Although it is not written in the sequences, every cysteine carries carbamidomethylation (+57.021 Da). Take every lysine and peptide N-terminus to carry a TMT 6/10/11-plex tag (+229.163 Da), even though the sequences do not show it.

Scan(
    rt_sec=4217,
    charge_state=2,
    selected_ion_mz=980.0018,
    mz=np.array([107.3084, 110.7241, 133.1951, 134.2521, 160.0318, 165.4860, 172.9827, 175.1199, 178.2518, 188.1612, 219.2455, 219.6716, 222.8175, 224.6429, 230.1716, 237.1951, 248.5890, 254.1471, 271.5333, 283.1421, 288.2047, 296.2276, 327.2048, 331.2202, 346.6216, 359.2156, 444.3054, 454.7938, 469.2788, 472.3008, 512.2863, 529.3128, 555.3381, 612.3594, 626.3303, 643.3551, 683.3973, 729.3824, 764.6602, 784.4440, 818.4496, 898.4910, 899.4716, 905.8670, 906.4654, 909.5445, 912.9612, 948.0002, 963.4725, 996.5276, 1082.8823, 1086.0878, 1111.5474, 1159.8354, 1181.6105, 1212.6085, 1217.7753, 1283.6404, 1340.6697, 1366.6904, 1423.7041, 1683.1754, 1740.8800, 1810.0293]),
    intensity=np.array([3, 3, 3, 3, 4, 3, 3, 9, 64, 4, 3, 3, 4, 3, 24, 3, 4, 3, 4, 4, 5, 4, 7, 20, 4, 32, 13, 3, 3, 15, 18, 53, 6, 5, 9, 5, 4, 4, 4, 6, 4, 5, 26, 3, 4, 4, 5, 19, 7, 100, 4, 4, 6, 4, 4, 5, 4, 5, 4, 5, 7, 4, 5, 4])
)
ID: ELM(ox)GATN(deam)PANANPGSIR (99%)
Modified residues: oxidation on M3 and deamidation on N7 | Elemental formula: C78[13C]4H136N23[15N]O29S | Calculated mass: 1957.9730 Da | Bonds covered: 12 of 16 | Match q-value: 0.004 | Residues the ladder does not order: A9-A11, P13-S15
Peak identities: 175.1199 y(1), 230.1716 tag ion, 283.1421 internal PAN, 288.2047 y(2), 331.2202 a(1), 359.2156 b(1), 444.3054 a(2), 472.3008 b(2), 512.2863 y(5)-NH3, 529.3128 y(5), 555.3381 b(3)-CH4SO, 612.3594 b(4)-CH4SO, 626.3303 y(6)-NH3, 643.3551 y(6), 683.3973 b(5)-CH4SO, 729.3824 b(5)-H2O, 784.4440 b(6)-CH4SO, 899.4716 y(9), 948.0002 precursor-CH4SO²⁺, 963.4725 b(7), 996.5276 y(10), 1111.5474 y(11), 1181.6105 b(10)-CH4SO, 1212.6085 y(12), 1283.6404 y(13), 1340.6697 y(14), 1366.6904 b(12)-CH4SO, 1423.7041 y(15)-CH4SO

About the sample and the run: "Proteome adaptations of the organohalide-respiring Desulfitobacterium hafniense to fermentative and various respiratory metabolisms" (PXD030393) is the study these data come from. Sample from Desulfitobacterium hafniense DCB-2. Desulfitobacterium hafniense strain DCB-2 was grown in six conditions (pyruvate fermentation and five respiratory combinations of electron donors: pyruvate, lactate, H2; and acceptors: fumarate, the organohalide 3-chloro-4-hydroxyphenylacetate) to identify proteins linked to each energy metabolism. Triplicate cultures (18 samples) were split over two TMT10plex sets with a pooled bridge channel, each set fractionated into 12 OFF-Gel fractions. The sample: strain: DCB-2; material: cells; extract: OFF-Gel peptide fraction; fraction: 01. Digest: trypsin. Setup: Orbitrap Fusion Lumos, HCD.